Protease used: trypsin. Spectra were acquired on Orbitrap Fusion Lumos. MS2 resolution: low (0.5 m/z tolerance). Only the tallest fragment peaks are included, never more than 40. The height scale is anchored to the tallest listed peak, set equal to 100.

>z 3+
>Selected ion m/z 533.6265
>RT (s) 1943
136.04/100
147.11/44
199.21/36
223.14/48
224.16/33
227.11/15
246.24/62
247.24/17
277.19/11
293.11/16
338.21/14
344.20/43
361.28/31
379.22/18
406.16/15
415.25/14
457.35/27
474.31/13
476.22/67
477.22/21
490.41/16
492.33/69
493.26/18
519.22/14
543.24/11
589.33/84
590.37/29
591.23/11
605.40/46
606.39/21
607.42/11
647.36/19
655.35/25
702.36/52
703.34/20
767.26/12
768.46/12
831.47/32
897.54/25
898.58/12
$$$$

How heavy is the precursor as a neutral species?
The calculation (m/z − 1.00728) × 3 returns 1597.858 Da.

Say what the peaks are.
[(136.04, "imm. Y"), (147.11, "y1"), (223.14, "a2"), (246.24, "y2"), (344.20, "y3-NH3"), (361.28, "y3"), (379.22, "b3"), (474.31, "b4-H2O"), (476.22, "y4"), (477.22, "y4 isotope"), (492.33, "b4"), (493.26, "b4 isotope"), (589.33, "y5"), (590.37, "y5 isotope"), (605.40, "b5"), (606.39, "b5 isotope"), (702.36, "y6"), (703.34, "y6 isotope"), (768.46, "b6"), (831.47, "y7"), (897.54, "b7"), (898.58, "b7 isotope")]

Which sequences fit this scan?
SYKIIYELIDDVK 0.99